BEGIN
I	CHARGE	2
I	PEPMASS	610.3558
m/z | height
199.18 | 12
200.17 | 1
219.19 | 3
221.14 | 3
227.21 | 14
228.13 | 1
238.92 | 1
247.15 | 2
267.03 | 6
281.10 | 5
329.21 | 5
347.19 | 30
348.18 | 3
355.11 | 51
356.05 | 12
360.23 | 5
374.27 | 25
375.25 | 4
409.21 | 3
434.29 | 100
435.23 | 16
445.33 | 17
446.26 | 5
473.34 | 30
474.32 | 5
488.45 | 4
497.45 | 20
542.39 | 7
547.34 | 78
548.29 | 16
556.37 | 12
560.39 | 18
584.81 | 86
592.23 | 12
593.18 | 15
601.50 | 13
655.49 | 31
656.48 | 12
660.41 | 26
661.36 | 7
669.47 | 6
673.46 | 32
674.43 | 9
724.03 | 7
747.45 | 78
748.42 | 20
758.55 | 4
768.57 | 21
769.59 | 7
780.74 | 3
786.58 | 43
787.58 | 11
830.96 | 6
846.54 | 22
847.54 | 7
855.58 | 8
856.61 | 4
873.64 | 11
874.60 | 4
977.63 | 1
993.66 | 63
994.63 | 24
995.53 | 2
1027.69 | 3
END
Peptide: LIFVSILSD(cam)R (prob. 75%)
Precursor neutral mass: 1218.697 Da
Annotated peaks:
- a2, 199.18
- b2, 227.21
- y2-18, 329.21
- y2, 347.19
- b3, 374.27
- b3 iso1, 375.25
- y3, 434.29
- y3 iso1, 435.23
- a4, 445.33
- b4, 473.34
- b4 iso1, 474.32
- y8^2, 497.45
- b5-18, 542.39
- y4, 547.34
- y4 iso1, 548.29
- b5, 560.39
- parent-18^2, 601.50
- b6-18, 655.49
- b6-18 iso1, 656.48
- y5, 660.41
- y5 iso1, 661.36
- b6, 673.46
- b6 iso1, 674.43
- y6, 747.45
- y6 iso1, 748.42
- a7, 758.55
- b7-18, 768.57
- b7-18 iso1, 769.59
- b7, 786.58
- b7 iso1, 787.58
- y7, 846.54
- y7 iso1, 847.54
- b8-18, 855.58
- b8, 873.64
- b8 iso1, 874.60
- y8, 993.66
- y8 iso1, 994.63
- b9-18, 1027.69

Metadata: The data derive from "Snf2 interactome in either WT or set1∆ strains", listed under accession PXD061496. Species of origin: Saccharomyces cerevisiae. Sample details: material: Snf2-GFP affinity purification; extract: GFP nanobody pull-down, in-gel trypsin digest. Proteolysis: trypsin. Instrument used: Orbitrap Fusion. Fragment m/z values are accurate only to about 0.5.